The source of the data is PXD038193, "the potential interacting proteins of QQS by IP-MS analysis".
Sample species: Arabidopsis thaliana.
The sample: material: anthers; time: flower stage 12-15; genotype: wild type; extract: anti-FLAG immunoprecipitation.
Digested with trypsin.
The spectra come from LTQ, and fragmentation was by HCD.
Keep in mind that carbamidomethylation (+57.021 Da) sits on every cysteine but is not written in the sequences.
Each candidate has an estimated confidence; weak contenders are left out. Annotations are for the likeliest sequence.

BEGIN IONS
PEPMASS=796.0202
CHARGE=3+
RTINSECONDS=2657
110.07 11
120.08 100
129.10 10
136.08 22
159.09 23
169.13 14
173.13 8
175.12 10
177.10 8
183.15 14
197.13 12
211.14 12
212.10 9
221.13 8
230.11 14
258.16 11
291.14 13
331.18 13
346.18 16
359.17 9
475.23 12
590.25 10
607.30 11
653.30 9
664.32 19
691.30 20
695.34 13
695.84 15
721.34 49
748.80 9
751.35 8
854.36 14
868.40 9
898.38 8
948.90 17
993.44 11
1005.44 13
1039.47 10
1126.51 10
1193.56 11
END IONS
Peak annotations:
175.12 y1 +R
346.18 y3 +NG
475.23 y4 +E
590.25 y5 +D
691.30 y6 +T
854.36 y7 +Y
748.80 y12 2+
898.38 y15 2+ +GLE
948.90 y16 2+ +T
1005.44 y17 2+ +L
230.11 b3 +AGT
212.10 b3-H2O
359.17 b4-H2O
110.07 imm. H
120.08 imm. F
136.08 imm. Y
Ranking:
1. AGTFLTGLEHNDEFYTDENGR: very strong
Chemical formula: C103H148N28O38
Error: -5.1 ppm
Bond coverage: 11 of 20
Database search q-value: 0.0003
Measured neutral mass: 2385.039 Da
Peptide ends: one end was not made by the enzyme
Order not shown by the fragments: A1-T3, G7-E9, H10-F14, N19-G20